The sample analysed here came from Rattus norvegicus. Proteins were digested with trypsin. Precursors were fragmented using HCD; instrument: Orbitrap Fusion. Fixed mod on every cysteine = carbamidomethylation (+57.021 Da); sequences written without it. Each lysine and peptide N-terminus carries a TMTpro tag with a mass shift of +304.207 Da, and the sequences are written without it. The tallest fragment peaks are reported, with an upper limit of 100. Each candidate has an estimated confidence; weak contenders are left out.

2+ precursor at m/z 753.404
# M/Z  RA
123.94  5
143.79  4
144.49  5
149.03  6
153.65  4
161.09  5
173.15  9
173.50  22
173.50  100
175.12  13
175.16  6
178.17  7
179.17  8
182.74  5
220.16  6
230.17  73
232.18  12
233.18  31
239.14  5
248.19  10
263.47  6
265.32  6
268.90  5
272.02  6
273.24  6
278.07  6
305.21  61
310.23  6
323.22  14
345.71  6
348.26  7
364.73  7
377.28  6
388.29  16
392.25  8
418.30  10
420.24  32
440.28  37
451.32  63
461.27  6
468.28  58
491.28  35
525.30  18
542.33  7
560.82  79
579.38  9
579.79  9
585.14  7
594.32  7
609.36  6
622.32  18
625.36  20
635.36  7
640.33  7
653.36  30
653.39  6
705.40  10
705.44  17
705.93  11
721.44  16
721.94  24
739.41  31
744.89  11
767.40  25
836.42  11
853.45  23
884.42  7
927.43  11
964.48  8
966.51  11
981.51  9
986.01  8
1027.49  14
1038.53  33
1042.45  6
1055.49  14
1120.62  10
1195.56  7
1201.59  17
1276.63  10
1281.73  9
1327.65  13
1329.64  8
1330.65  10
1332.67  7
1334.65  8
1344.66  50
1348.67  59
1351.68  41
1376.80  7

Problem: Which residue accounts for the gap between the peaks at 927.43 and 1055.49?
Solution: The separation is 128.06, consistent with glutamine (Q) at residue mass 128.06.

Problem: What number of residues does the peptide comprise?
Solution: It has 7 residues.

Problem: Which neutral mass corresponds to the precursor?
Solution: 1504.793 Da = 2 × (m/z − 1.00728).

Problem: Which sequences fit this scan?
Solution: YGQNCQK
Confidence: 99%
Lower-ranked matches: -

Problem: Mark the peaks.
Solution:
451.32: y1
579.38: y2
739.41: y3
853.45: y4
981.51: y5
1038.53: y6
468.28: b1
525.30: b2
653.36: b3
767.40: b4
927.43: b5
1055.49: b6
836.42: y4-NH3
964.48: y5-NH3
440.28: a1
625.36: a3
1027.49: a6
744.89: precursor-NH3++
305.21: intact tag

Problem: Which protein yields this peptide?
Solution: Protein phosphatase 1G (Ppm1g, F1LNI5), residues 160 to 166.

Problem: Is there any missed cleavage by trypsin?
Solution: Count: 0.

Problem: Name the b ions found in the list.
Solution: b1, b2, b3, b4, b5 and b6.

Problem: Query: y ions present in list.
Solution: y1, y2, y3, y4, y5 and y6.